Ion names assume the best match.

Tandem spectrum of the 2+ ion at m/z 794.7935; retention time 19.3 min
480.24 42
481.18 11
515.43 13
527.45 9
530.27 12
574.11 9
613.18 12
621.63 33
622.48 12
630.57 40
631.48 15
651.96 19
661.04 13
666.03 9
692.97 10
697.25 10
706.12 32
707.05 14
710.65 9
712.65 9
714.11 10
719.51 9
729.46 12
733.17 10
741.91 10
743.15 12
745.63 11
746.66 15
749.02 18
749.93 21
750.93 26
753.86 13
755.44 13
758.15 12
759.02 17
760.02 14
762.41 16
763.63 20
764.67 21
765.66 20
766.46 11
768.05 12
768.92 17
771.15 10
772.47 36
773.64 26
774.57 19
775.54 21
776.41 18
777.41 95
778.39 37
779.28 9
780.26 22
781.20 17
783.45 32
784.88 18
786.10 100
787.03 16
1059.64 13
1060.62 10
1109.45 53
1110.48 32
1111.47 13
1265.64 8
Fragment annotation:
530.27: y4
1109.45: y9
1265.64: y10 +R
480.24: b3 +C(+57.02)YR
630.57: b10++
697.25: b5-NH3 or y6-H2O
706.12: b11++ or y11-H2O++
786.10: prec-H2O++
481.18: b3 isotope
1110.48: y9 isotope
Best candidate: C(+57.02)YRPHC(+57.02)GQSLC(+47.98)C(+57.02), probability 90%
Calculated monoisotopic mass: 1587.5687 Da; Mass error: +2.4 ppm; Intensity explained: 27%; Bond coverage: 4 of 11; Source protein: Keratin-associated protein 4-4 (KRTAP4-4, Q9BYR3); Location: 155-166; Order not fixed by the main ion series: C1-Y2, P4-Q8, S9-L10, C11-C12

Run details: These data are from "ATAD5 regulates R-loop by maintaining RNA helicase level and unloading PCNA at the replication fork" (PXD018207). The sample was sourced from Homo sapiens. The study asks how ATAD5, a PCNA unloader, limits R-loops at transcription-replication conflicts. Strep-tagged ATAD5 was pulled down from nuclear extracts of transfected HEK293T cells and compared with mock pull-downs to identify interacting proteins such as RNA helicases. Conditions of this sample: strain: HEK293T; material: nuclear extract; extract: Strep-Tactin pull-down. Proteolytic enzyme: trypsin. For these measurements the instrument was Orbitrap Fusion Lumos and fragmentation was done by CID. MS2 resolution: low (0.5 m/z tolerance).